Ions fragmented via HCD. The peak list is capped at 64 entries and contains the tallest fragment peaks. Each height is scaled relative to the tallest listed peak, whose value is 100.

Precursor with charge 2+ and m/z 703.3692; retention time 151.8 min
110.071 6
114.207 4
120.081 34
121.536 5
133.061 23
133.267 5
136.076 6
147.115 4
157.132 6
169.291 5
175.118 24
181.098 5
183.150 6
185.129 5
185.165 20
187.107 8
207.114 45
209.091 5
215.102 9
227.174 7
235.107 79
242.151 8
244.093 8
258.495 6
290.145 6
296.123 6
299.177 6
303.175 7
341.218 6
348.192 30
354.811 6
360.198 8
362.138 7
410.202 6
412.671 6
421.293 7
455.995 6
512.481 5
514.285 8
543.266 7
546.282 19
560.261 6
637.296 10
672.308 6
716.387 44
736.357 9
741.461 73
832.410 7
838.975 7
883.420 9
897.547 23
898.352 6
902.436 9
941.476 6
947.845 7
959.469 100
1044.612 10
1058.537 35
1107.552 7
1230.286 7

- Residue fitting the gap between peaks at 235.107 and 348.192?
  It works out to 113.085, which fits leucine or isoleucine (L/I) (residue mass 113.084).

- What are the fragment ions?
  y1 175.118
y2 303.175
y3 360.198
y4 546.282
y6 716.387
y8 902.436
y9 959.469
y10 1058.537
b2 235.107
b3 348.192
a2 207.114
int. GAN[+0.9840] 244.093
int. LVGA 341.218
imm F 120.081

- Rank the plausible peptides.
  SFLVGAN[+0.9840]GIWGQR 0.90

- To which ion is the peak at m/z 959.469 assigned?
  The ion observed at m/z 959.469 is y9. It represents the last 9 residues (GANGIWGQR), charge 1+.

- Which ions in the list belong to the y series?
  y1, y2, y3, y4, y6, y8, y9 and y10.

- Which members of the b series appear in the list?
  b2 and b3.